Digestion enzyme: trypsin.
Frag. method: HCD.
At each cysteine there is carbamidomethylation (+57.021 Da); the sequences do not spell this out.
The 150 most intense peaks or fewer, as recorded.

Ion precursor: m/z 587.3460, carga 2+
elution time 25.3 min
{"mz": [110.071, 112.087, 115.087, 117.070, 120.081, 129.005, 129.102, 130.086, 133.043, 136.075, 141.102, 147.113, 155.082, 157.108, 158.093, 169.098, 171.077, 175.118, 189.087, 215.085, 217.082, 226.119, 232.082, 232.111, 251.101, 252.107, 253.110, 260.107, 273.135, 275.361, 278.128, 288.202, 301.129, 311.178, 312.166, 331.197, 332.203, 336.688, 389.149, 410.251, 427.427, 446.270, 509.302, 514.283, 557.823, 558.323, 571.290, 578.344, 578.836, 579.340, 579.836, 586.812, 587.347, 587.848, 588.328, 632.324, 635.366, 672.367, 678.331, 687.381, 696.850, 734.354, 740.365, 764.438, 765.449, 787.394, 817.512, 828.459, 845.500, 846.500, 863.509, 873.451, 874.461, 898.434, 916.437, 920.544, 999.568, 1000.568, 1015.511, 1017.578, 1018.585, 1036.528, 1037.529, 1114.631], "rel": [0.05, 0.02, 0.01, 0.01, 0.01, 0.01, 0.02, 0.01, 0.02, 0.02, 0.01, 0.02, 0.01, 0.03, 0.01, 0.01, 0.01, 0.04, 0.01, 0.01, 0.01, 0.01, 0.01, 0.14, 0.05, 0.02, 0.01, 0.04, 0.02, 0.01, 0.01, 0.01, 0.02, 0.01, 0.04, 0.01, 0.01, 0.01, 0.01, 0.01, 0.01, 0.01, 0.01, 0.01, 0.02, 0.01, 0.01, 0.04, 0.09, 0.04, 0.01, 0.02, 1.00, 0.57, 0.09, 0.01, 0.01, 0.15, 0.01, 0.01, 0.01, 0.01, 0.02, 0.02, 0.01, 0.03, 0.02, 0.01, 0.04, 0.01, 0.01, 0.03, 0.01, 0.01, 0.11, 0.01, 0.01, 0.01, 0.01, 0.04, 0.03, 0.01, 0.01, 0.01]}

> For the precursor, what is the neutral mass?
(m/z − 1.00728) × 2 = 1172.677 Da.

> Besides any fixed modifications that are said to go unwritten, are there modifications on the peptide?
No, nothing to report.

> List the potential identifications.
RPGVPGAPLPGR
Certainty: high

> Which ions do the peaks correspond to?
y1 at 175.118 | y8 at 764.438 | y9 at 863.509 | y10 at 920.544 | y11 at 1017.578 | y11^2+ at 509.302 | b3 at 311.178 | b4 at 410.251 | b7 at 635.366 | b9 at 845.500 | b11 at 999.568 | y1-18 at 157.108 | y1-17 at 158.093 | y3-17 at 312.166 | b9-17 at 828.459 | parent-18^2+ at 578.344 | parent-17^2+ at 578.836 | parent^2+ at 587.347 | int(PGA) at 226.119 | imm(R-17) at 112.087 | parent-17^2+ isotope at 579.340 | parent^2+ isotope at 587.848 | b9 isotope at 846.500 | b11 isotope at 1000.568 | y11 isotope at 1018.585
Looks chimeric with: CVEDPETGLR, charge 2, m/z 588.27; its peaks: b2 at 260.107 | y2 at 288.202 | b3 at 389.149 | y4 at 446.270 | y6 at 672.367 | y7 at 787.394 | y8 at 916.437 | y9 at 1015.511